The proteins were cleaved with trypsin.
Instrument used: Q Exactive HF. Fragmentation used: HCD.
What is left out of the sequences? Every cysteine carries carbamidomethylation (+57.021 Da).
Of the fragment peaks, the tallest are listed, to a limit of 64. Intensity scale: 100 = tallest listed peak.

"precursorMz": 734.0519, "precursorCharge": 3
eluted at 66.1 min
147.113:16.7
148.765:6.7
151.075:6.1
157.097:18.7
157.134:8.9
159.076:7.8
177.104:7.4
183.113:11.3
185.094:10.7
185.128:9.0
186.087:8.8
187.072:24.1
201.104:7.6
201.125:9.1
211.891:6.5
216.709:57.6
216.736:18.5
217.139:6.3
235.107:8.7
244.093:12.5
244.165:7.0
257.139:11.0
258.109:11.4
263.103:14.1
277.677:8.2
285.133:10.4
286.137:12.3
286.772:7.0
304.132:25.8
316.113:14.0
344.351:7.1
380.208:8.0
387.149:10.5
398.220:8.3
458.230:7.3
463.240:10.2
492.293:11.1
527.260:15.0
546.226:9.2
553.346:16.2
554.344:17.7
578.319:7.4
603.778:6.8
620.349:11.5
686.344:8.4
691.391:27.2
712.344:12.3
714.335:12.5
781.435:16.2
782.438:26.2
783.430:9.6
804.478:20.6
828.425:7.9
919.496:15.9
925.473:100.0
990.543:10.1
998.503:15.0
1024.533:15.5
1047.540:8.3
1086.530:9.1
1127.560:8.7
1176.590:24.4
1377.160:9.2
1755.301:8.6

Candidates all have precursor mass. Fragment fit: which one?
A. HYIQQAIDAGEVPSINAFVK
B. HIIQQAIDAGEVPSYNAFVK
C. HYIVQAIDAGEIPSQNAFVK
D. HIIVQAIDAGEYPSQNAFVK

The answer is B.

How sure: very high
Peak assignments:
- y1, 147.113
- DAG internal, 244.093
- AGE internal, 258.109
- GEV internal, 286.137
- y8^2, 463.240
- b4, 492.293
- y5, 578.319
- b5, 620.349
- b6, 691.391
- b7, 804.478
- y7, 828.425
- b8, 919.496
- y8, 925.473
- b9, 990.543
- y9, 1024.533
- b10, 1047.540
- b11, 1176.590